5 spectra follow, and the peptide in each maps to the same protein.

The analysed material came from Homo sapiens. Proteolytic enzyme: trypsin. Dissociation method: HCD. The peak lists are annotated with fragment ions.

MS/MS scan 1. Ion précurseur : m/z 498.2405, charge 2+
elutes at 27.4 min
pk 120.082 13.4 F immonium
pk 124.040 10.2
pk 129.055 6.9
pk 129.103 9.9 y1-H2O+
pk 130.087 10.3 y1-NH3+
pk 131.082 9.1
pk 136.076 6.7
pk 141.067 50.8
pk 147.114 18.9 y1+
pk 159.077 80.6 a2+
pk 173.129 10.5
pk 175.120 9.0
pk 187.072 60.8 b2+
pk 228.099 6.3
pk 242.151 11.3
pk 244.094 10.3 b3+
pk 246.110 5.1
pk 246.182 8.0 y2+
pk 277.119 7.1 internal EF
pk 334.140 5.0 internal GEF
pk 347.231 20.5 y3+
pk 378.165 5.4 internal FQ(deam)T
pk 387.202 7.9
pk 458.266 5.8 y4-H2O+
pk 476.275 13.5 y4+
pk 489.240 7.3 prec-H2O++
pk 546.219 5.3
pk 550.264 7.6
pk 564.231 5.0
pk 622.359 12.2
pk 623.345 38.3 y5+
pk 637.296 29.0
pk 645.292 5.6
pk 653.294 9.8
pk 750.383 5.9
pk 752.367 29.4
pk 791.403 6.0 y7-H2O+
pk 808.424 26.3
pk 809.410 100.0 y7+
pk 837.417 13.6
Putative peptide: GEGEFQ(deam)TVK (confidence 0.99)

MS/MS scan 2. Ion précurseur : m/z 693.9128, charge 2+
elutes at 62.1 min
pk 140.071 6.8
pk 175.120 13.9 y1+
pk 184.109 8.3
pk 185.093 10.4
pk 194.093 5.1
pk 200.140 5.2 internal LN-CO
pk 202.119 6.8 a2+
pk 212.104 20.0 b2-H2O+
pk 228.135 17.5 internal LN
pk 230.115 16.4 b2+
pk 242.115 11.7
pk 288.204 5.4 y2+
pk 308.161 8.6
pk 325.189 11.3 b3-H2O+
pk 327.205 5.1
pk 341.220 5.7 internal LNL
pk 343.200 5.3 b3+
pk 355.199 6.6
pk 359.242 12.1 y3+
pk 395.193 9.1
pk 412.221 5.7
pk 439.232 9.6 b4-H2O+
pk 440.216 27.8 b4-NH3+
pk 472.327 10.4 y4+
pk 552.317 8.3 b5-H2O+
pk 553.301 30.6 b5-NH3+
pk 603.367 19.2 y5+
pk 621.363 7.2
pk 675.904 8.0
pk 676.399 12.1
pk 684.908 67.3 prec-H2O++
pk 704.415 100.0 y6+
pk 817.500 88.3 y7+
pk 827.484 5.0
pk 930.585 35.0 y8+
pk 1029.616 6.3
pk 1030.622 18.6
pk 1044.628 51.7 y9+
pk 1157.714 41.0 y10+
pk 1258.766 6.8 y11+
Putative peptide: QTLNLITMLAIR (confidence 0.99)

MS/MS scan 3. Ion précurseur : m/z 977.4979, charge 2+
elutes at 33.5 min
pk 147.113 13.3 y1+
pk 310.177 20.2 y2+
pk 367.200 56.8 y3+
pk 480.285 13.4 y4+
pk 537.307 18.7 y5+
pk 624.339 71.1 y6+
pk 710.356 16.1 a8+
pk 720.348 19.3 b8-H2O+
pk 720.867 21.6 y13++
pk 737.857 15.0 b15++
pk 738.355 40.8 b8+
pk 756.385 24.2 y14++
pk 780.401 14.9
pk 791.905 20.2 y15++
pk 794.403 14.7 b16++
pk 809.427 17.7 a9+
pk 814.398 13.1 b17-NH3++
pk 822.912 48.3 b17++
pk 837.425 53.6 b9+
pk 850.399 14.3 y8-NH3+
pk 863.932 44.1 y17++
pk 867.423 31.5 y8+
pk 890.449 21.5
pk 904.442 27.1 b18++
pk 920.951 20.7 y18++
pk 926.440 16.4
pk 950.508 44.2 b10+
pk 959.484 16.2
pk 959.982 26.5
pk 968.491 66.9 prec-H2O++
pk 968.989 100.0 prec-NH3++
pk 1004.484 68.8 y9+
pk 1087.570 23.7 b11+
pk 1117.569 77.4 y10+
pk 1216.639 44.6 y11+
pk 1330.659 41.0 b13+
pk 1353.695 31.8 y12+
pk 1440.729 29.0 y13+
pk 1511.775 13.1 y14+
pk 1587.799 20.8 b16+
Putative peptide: LNGSAASHVLHQDSGLGYK (confidence 0.99)

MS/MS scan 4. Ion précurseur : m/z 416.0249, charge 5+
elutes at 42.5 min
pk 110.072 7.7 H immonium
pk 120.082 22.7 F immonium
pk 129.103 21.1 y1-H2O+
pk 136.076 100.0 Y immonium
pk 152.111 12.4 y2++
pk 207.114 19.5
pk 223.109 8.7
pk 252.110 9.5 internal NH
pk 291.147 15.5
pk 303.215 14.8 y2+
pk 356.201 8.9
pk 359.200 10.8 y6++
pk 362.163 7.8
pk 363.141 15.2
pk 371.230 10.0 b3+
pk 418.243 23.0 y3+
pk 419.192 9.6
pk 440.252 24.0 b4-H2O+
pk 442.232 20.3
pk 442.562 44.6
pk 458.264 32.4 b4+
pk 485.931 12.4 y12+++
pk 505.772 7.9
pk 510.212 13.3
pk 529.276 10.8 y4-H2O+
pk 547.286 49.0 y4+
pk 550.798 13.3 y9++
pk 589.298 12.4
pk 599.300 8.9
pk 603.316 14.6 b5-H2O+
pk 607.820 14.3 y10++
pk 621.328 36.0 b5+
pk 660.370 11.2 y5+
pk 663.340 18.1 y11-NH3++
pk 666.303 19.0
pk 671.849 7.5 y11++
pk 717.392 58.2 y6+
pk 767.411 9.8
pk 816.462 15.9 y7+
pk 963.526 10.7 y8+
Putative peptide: KLESYLQNHFVGLEDRK (confidence 0.99)

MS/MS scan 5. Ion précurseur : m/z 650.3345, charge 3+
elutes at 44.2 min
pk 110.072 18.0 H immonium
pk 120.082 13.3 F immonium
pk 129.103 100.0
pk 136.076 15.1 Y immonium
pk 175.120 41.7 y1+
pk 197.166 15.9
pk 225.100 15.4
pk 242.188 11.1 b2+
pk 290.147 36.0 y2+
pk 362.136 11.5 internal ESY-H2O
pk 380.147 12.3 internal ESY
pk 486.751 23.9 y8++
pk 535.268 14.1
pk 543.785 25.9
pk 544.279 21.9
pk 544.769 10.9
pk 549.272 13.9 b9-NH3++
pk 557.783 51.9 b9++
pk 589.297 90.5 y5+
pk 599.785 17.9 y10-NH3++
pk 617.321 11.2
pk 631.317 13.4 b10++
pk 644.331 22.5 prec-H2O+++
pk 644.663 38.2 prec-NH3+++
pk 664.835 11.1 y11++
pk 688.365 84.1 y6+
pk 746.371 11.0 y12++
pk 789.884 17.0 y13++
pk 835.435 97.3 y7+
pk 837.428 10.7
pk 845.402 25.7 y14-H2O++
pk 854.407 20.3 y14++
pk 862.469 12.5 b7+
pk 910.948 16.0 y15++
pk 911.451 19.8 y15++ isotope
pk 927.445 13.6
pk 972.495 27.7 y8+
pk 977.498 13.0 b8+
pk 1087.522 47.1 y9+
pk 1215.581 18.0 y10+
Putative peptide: KLESYLQN(deam)HFVGLEDR (confidence 0.98)

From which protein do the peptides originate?
Terminal nucleotidyltransferase 5A (TENT5A, Q96IP4).

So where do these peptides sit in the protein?
LNGSAASHVLHQDSGLGYK (120-138), GEGEFQTVK (150-158), KLESYLQNHFVGLEDR (335-350), KLESYLQNHFVGLEDRK (335-351), QTLNLITMLAIR (376-387).

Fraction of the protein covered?
Of the 442 residues in the protein, the peptides cover 57, or 13%.